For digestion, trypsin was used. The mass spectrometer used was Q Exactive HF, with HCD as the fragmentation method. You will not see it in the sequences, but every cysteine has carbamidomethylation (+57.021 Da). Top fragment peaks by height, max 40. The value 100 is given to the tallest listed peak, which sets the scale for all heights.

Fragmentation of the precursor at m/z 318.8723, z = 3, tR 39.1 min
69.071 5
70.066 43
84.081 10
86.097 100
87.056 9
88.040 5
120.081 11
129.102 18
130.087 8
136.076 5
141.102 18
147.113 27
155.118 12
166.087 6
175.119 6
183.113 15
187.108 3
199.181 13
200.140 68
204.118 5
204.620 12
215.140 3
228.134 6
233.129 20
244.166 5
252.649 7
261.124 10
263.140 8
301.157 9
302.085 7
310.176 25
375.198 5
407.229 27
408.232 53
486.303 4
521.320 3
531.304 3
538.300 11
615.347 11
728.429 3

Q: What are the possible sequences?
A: IIIENKPK
Match probability: 99%

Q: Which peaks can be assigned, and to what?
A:
70.066  imm(P)
84.081  imm(K-NH3)
86.097  imm(L/I)
87.056  imm(N)
129.102  y1-H2O
130.087  y1-NH3
147.113  y1
199.181  a2
244.166  y2
486.303  y4
615.347  y5
728.429  y6

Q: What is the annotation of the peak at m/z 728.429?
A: At m/z 728.429: y6, corresponding to the last 6 residues (IENKPK), charge 1+.

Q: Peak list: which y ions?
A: y1, y2, y4, y5 and y6.